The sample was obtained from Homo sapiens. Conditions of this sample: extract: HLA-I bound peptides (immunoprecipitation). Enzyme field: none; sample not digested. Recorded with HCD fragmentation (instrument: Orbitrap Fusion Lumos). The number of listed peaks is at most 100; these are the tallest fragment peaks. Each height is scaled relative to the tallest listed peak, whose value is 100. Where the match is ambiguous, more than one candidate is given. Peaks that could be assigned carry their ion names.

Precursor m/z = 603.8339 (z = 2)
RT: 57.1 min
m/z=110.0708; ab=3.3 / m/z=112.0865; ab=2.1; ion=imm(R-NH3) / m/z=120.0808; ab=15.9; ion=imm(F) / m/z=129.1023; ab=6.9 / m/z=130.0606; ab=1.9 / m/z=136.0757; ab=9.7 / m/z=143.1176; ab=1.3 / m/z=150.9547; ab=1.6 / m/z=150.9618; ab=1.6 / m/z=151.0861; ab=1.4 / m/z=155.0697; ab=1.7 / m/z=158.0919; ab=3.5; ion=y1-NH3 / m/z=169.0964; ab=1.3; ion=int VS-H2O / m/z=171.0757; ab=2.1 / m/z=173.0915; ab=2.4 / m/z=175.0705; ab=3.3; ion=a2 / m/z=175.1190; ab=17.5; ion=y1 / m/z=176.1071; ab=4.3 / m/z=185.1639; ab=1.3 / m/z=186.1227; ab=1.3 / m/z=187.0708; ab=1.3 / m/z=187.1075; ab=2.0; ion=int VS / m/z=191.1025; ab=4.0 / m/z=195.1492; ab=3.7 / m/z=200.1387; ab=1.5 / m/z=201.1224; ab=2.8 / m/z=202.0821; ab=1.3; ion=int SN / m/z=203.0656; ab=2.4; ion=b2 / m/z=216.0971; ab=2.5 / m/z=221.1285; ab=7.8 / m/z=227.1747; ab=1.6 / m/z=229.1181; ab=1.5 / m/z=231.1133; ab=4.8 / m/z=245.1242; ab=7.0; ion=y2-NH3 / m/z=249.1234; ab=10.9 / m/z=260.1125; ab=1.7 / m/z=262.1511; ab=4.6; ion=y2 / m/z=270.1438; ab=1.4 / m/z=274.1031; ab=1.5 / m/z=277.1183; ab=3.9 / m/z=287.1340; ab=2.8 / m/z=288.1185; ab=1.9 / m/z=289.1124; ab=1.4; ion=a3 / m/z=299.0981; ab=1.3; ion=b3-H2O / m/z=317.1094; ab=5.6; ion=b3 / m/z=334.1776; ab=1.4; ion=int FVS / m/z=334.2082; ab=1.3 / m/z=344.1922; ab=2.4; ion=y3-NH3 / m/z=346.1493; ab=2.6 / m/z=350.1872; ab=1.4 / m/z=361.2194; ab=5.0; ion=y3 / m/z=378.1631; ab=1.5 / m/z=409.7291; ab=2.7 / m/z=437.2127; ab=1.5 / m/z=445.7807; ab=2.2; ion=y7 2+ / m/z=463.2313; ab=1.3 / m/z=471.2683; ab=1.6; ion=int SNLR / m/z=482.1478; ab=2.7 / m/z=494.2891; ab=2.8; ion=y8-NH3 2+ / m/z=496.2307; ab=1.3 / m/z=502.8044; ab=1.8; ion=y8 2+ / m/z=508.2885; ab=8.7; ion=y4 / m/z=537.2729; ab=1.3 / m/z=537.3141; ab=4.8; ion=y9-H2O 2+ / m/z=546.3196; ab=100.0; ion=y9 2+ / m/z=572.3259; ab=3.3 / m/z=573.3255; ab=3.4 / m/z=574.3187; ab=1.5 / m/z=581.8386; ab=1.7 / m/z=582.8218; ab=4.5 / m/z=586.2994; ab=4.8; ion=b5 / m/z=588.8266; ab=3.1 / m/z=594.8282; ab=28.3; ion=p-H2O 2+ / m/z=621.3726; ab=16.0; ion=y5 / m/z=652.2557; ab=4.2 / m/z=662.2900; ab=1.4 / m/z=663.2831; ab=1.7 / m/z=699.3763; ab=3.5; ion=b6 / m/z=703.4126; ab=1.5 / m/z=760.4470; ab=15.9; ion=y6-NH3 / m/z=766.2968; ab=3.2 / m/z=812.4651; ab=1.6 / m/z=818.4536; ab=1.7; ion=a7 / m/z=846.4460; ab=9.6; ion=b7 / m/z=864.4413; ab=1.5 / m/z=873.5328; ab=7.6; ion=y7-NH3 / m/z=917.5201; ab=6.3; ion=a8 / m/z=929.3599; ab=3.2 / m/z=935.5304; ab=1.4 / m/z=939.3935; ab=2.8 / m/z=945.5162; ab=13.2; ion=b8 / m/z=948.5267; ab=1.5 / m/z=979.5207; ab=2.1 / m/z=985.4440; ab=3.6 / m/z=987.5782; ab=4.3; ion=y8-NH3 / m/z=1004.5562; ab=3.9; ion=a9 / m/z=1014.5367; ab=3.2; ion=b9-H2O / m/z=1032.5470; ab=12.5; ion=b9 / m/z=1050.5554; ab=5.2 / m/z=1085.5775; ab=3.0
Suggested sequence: DSNLRLFVSR
P(correct): 0.99
Runners-up: none
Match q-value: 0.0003
Protein's organism: Homo sapiens
Residues whose order the peaks leave open: L4-R5